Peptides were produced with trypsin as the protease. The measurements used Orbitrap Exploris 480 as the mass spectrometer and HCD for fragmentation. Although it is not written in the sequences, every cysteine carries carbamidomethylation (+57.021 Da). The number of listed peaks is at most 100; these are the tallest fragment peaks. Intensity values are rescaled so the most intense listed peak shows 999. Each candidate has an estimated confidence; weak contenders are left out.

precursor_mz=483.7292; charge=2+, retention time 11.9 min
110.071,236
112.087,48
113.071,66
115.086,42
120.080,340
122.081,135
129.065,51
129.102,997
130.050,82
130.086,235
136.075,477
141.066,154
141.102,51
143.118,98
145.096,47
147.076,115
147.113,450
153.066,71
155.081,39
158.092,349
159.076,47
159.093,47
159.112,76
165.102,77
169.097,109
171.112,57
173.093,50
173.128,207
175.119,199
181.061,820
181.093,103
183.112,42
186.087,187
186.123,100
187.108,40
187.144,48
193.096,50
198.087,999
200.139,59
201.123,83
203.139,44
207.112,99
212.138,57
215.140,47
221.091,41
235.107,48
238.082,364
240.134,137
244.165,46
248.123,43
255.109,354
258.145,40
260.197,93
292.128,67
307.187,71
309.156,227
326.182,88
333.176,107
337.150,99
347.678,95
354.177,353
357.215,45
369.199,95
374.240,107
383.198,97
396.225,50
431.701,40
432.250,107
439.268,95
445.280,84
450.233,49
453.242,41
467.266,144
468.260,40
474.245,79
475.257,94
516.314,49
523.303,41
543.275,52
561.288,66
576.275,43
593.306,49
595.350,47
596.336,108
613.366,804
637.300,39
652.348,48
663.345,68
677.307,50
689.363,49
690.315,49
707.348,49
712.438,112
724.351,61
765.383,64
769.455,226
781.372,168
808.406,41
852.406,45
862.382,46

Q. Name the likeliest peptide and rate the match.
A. NAGYEVGEK
Confidence: near certain, 99%
Lower-ranked matches: n/a

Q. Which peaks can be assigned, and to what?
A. 147.11 is y1; 333.18 is y3; 561.29 is y5; 724.35 is y6; 781.37 is y7; 852.41 is y8; 186.09 is b2; 129.10 is y1-H2O; 130.09 is y1-NH3; 258.15 is y2-H2O; 543.28 is y5-H2O; 158.09 is a2; 136.08 is immonium Y

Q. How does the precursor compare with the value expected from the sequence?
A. -1.6 ppm, based on a calculated m/z of 483.7300.

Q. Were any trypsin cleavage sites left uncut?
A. No missed sites.